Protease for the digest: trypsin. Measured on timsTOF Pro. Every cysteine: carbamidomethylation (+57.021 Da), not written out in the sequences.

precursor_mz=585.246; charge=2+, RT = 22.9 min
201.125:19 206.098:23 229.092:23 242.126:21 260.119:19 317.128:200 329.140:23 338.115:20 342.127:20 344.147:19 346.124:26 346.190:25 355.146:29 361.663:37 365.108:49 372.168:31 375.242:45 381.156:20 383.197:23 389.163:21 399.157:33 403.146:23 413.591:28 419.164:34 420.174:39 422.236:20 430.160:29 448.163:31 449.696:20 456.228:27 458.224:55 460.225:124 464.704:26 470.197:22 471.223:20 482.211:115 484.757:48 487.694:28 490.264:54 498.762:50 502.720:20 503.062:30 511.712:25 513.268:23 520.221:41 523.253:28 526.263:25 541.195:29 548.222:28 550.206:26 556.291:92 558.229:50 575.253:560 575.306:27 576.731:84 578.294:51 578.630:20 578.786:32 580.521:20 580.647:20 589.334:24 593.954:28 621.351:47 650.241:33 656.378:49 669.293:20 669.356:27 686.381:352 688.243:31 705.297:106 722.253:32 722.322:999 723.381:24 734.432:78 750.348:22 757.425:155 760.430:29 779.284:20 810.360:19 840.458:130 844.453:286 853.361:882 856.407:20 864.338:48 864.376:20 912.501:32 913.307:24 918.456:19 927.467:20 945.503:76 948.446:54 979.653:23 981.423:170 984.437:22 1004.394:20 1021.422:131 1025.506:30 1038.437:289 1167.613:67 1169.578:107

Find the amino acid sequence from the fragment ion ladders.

The precursor ion (m/z 585.246, charge 2+) has a neutral mass of 1168.477 Da.

Take water plus a proton (19.018) as the start and read the y series from the C-terminus:
y 460.225: +441.207 = an unread stretch
y 575.253: +115.028 = D
y 722.322: +147.069 = F
y 853.361: +131.039 = M
y 981.423: +128.062 = Q
y 1038.437: +57.014 = G
Mass difference, last y ion to MH+: 131.05 = M

Reading the b ions from the N-terminus, with a proton (1.007) as the start:
b 317.128: +316.121 = a mass that would fit C(+57.02) + R
b 448.163: +131.035 = M

What the steps support is MGQMFD<gap 441.207>; they leave the rest open.

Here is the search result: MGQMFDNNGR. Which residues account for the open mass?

The gap of 441.207 is NNGR, calculated 441.208.
Peptide mass: 1168.475 Da (calculated).

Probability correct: 99%
Fragment annotation:
229.092	int NN
317.128	b3
361.663	y6(2+)
420.174	a4
430.160	b4-H2O
448.163	b4
460.225	y4
482.211	y8-H2O(2+)
558.229	y5-NH3
575.253	y5
576.731	parent-NH3(2+)
705.297	y6-NH3
722.322	y6
853.361	y7
981.423	y8
1021.422	y9-NH3
1038.437	y9